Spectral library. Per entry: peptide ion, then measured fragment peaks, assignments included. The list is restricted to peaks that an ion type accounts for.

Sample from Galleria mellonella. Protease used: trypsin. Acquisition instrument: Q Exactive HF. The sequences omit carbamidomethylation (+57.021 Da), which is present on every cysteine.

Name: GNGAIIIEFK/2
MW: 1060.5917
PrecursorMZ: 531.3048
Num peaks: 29
211.084 14 b_3-H2O+
212.067 14 b_3-NH3+
215.139 13 IE-CO internal
227.176 40 II internal
229.094 38 b_3+
242.150 15 GAI internal
243.135 22 IE internal
272.136 7 a_4+
276.171 10 y_2-H2O+
282.120 16 b_4-H2O+
283.104 53 b_4-NH3+
294.182 94 y_2+
298.213 6 AII internal
300.132 11 b_4+
340.261 6 III internal
355.235 11 GAII internal
356.218 22 IIE internal
390.205 8 IEF internal
395.205 6 b_5-H2O+
396.189 12 b_5-NH3+
405.214 56 y_3-H2O+
423.222 37 y_3+
469.305 9 IIIE internal
503.288 6 IIEF internal
536.310 62 y_4+
649.395 100 y_5+
762.478 63 y_6+
833.520 6 y_7+
890.535 19 y_8+
P(correct): 98%